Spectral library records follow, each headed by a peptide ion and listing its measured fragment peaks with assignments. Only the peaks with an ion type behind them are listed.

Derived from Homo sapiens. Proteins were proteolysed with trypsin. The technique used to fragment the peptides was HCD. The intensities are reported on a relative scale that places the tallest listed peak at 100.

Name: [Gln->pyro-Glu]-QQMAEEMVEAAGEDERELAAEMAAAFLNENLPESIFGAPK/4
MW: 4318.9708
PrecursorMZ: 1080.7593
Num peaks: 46
104.053 22 immonium M
120.081 19 immonium F
129.066 4 internal-AG
129.102 6 y1-H2O
143.081 4 internal-AA
147.113 6 y1
201.087 18 internal-AE
203.085 5 internal-MA
226.155 6 y2-H2O
227.102 7 internal-PE
228.134 5 internal-LN
240.098 24 b2
244.093 8 internal-NE
244.165 45 y2
259.092 11 internal-EE
272.124 5 internal-EAA
315.203 5 y3
330.130 14 internal-AEE
332.127 20 internal-MAE
343.143 9 a3
357.177 4 internal-LNE
358.135 6 internal-NEN
371.138 70 b3
372.224 17 y4
390.133 5 internal-EEM
403.165 5 internal-AAEM
442.176 51 b4
461.170 9 internal-MAEE
471.220 7 internal-LNEN
473.256 13 y9 2+
519.293 22 y5
571.218 29 b5
682.250 4 b6-H2O
700.261 52 b6
719.409 10 y7
831.302 24 b7
930.369 17 b8
945.505 100 y9
1058.589 12 y10
1059.413 5 b9
1130.450 5 b10
1172.631 16 y11
1301.675 8 y12
1398.694 4 y13-NH3
1415.718 17 y13
1528.802 7 y14
Match confidence: firm, 99%

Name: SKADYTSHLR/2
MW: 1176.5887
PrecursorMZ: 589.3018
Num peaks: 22
110.072 13 immonium H
112.087 5 immonium R-NH3
136.076 9 immonium Y
175.119 31 y1
198.124 9 b2-H2O
199.108 8 b2-NH3
216.134 30 b2
251.150 3 internal-HL
269.160 10 b3-H2O
287.172 11 b3
288.203 8 y2
315.168 3 internal-KAD
402.199 7 b4
512.294 10 y4
545.786 7 y9 2+
613.342 24 y5
776.406 44 y6
874.406 5 y7-NH3
891.431 40 y7
944.461 6 y8-H2O
945.447 7 y8-NH3
962.470 100 y8
Match confidence: firm, 99%